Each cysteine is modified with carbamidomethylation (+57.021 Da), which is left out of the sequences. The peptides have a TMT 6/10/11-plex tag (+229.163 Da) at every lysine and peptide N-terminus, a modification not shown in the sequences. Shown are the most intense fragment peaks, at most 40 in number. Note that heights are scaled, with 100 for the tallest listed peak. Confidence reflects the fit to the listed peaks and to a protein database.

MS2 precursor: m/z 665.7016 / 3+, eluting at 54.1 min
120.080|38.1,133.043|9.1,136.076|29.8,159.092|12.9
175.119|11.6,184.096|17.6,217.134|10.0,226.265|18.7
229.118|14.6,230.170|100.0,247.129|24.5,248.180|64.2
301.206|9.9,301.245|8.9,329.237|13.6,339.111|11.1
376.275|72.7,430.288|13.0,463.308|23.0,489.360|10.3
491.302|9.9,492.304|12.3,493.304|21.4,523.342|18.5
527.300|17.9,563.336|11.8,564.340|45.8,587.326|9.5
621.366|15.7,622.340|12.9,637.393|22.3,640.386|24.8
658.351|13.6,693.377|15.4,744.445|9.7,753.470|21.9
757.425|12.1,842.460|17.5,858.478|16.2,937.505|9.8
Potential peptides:
  TVLSNNLSPFAMDK (confidence 0.98)
Formula: C83[13C]8H149N19[15N]2O26S
Precursor error: -4.1 ppm
Intensity explained: 35%
Cleavages seen: 8 of 13
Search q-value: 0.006
Source protein: Histone acetyltransferase p300 (EP300, Q09472)
Protein positions: 278-291
Taxon: Homo sapiens
Order not shown by the fragments: T1-V2, L3-N5, L7-S8, P9-F10
Peaks accounted for: Imm-F 120.08 | intact tag 230.17 | y(1) 376.28 | b(2) 430.29 | y(2) 491.30 | y(3) 622.34 | y(4) 693.38 | b(5) 744.45 | b(6) 858.48 | y(6) 937.51

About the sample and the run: The sample was obtained from Homo sapiens. Recorded for this sample: strain: SaOS-2; material: osteosarcoma cells; tmt mix: MST4 overexpression and empty vector control, three replicates each. Cleavage enzyme: trypsin. The measurements used Orbitrap Fusion as the mass spectrometer and HCD for fragmentation.